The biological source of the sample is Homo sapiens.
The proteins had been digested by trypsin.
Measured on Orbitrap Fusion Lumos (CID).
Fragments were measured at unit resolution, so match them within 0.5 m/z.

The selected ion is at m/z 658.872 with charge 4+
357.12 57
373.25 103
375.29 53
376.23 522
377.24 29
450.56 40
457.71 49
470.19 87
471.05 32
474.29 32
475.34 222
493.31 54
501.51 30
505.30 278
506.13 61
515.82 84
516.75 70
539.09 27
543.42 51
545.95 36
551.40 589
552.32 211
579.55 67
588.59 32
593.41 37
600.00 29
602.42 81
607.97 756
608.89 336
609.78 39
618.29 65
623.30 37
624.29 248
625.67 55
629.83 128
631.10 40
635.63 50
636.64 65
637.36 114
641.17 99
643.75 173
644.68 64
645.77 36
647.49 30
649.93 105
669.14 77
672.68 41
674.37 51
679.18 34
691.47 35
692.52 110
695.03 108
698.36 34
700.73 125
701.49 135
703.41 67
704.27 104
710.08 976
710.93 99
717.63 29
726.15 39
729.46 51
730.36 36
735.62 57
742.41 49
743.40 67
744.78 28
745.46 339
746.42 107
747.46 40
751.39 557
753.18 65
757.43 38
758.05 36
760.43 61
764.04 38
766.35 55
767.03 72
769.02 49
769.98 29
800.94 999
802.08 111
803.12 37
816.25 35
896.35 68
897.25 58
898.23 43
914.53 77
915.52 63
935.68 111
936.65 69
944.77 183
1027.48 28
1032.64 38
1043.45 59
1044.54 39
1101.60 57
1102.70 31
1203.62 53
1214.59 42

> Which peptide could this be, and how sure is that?
1) [TMT6plex]-ILM[Oxidation]AAPGMAIPPFIMNTLEK[TMT6plex], very strong

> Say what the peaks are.
| m/z | ion |
|---|---|
| 376.23 | y1+ |
| 505.30 | y2+ |
| 710.08 | y10++ |
| 944.77 | y15++ |
| 674.37 | b4+ |
| 745.46 | b5+ |
| 373.25 | b5++ |
| 515.82 | b8++ |
| 1101.60 | b9+ |
| 551.40 | b9++ |
| 1214.59 | b10+ |
| 607.97 | b10++ |
| 935.68 | y15-H2O++ |
| 377.24 | y1+ isotope |
| 506.13 | y2+ isotope |
| 746.42 | b5+ isotope |
| 1102.70 | b9+ isotope |